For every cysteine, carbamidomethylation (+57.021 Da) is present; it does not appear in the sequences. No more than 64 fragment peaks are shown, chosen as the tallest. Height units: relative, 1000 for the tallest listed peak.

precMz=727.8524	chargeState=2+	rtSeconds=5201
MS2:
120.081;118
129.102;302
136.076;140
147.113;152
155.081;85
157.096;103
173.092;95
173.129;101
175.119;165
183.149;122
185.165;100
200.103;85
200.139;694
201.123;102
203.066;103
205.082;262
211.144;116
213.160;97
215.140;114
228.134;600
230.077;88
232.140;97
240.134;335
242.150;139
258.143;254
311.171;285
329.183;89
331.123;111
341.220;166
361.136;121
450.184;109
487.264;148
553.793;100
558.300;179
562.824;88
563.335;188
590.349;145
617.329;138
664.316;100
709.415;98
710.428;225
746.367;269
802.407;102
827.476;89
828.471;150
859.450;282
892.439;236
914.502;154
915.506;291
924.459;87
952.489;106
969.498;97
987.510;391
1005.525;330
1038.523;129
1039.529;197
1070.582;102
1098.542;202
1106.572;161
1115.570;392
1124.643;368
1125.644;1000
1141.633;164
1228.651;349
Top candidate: KGLSTFEELTGSDA (prob. 90%)
Chemical formula: C62H99N15O25
Calculated monoisotopic mass: 1453.6937 Da
Share of listed intensity explained: 18%
Cleavages seen: 4 of 13
Neutral mass: 1453.690 Da
Order taken from the database: K1-E8, G11-S12, D13-A14
What each peak is:
120.081 immonium F
205.082 y2+
331.123 y4-H2O+
450.184 y5+
553.793 b10++
617.329 b6-NH3+
746.367 b7-NH3+
892.439 b8+
987.510 b9-H2O+
1005.525 b9+
1106.572 b10+

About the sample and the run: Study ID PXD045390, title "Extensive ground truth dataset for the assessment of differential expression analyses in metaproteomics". Protease used: trypsin. The instrument was Orbitrap Exploris 480, and the fragmentation method was HCD.